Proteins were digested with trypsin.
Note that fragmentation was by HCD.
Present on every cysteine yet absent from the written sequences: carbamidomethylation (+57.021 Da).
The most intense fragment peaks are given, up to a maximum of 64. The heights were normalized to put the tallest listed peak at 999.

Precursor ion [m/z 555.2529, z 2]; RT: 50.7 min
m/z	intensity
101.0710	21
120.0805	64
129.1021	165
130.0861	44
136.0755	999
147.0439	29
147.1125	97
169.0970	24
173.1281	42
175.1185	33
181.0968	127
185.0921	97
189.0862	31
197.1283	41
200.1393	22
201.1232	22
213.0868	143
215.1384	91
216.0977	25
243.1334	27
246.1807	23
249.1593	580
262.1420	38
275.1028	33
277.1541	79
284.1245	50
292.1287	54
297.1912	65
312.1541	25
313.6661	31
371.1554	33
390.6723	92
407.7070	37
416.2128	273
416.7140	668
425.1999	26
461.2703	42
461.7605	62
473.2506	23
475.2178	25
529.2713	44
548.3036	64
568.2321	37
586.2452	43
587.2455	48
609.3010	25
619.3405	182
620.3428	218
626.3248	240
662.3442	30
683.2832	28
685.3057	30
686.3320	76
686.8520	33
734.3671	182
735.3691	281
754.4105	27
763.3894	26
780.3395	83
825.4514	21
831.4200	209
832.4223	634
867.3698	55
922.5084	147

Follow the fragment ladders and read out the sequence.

Neutral precursor mass: 1108.491 Da, from m/z 555.2529 at charge 2+.

y ions: C-terminus first, starting mass water plus a proton (19.018):
y1 147.1125: +128.0947 = K
y2 262.1420: +115.0295 = D
y3 425.1999: +163.0579 = Y
y5 683.2832: +258.0833 = tentatively E + E
y6 780.3395: +97.0563 = P
y7 867.3698: +87.0303 = S
Last y -> MH+ (whole peptide): 242.13 = maybe E + L/I, or K + N; order not shown

b series, reading in from the N-terminus, initial value a proton (1.007):
b2 243.1334: +242.1261 = maybe E + L/I, or K + N; order not shown
b? 685.3057: +442.1723 = a gap (residues unknown)
Remainder from the last b ion to MH+ minus water: 406.18 = a gap (residues unknown)

Result: [gap 242.1261]SP[gap 258.0833]YDK, incomplete where a mass is shown.

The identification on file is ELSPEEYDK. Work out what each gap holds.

EL accounts for the 242.1261 gap (calc. 242.127).
EE accounts for the 258.0833 gap (calc. 258.085).
Total: 1108.492 Da calculated, 1108.491 Da from the precursor.

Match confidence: 0.99
Annotation:
ion	m/z
y1-H2O	129.1021
y1-NH3	130.0861
Imm-Y	136.0755
y1	147.1125
a2	215.1384
b2	243.1334
y2	262.1420
b3-H2O	312.1541
y6++	390.6723
y3	425.1999
y5	683.2832
b6	685.3057
y6	780.3395
y7	867.3698